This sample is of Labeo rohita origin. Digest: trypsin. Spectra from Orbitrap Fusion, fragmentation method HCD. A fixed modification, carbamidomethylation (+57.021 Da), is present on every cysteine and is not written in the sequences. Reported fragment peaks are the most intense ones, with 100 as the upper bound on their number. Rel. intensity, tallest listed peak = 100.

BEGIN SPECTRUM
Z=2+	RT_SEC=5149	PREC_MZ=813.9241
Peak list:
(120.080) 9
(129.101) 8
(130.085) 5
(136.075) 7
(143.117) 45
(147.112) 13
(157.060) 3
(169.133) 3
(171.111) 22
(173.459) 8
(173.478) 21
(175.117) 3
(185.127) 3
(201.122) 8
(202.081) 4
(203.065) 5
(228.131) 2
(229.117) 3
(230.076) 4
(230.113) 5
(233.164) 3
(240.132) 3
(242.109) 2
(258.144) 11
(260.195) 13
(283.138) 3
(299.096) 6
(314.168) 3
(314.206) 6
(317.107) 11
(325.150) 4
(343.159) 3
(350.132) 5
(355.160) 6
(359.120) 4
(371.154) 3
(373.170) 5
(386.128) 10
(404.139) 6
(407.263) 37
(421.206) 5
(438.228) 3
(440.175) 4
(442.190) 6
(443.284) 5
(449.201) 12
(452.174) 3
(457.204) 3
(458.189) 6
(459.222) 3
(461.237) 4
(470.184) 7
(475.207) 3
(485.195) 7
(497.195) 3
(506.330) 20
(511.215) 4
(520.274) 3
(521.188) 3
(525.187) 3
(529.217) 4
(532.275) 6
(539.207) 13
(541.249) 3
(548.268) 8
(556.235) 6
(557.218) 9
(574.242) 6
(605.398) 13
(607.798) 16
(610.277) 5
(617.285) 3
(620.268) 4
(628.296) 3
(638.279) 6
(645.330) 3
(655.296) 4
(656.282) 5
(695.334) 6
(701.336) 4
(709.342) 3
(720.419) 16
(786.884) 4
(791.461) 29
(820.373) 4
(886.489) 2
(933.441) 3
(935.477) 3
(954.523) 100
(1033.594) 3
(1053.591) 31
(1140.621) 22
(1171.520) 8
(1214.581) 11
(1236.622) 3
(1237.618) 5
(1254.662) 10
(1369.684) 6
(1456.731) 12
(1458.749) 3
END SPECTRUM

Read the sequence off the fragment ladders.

The neutral mass of the precursor (m/z 813.9241, 2+) is 1625.834 Da.

y series, C-terminal residue first, counted from water plus a proton (19.018):
y1 147.112: +128.094 = K
y2 260.195: +113.083 = L/I
y3 407.263: +147.068 = F
y4 506.330: +99.067 = V
y5 605.398: +99.068 = V
y6 720.419: +115.021 = D
y7 791.461: +71.042 = A
y8 954.523: +163.062 = Y
y9 1053.591: +99.068 = V
y10 1140.621: +87.030 = S
y11 1254.662: +114.041 = N
y12 1369.684: +115.022 = D
y13 1456.731: +87.047 = S
Gap from the last y ion to MH+: 170.11 = a mass that would fit A + V, or G + L/I

Starting from a proton (1.007), the b series reads from the N-terminus:
b2 171.111: +170.104 = a mass that would fit A + V, or G + L/I
b3 258.144: +87.033 = S
b4 373.170: +115.026 = D
b6 574.242: +201.072 = a mass that would fit N + S

What the steps support is {170.104}SDNSVYADVVFLK; they leave the rest open. Mass does not tell L from I, so L stands for either.

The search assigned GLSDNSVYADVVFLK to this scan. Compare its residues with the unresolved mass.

The gap of 170.104 is GL, calculated 170.106.
Calculated mass 1625.830 Da; observed 1625.834 Da.

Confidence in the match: high, 99%
Fragment annotation:
954.523 → y8
143.117 → a2
407.263 → y3
1053.591 → y9
791.461 → y7
1140.621 → y10
171.111 → b2
506.330 → y4
720.419 → y6
147.112 → y1
605.398 → y5
260.195 → y2
1456.731 → y13
449.201 → internal VYAD
317.107 → internal SDN
258.144 → b3
1254.662 → y11
120.080 → immonium F
557.218 → b6-NH3
129.101 → y1-H2O
201.122 → internal LS
136.075 → immonium Y
470.184 → b5-NH3
404.139 → internal SDNS
299.096 → internal SDN-H2O
1369.684 → y12
355.160 → b4-H2O
574.242 → b6
556.235 → b6-H2O
203.065 → internal SD
373.170 → b4
350.132 → internal YAD
656.282 → b7-NH3
421.206 → internal SVYA
130.085 → y1-NH3
202.081 → internal NS
655.296 → b7-H2O
461.237 → internal DVVF
230.076 → internal DN
314.168 → internal DVV
240.132 → b3-H2O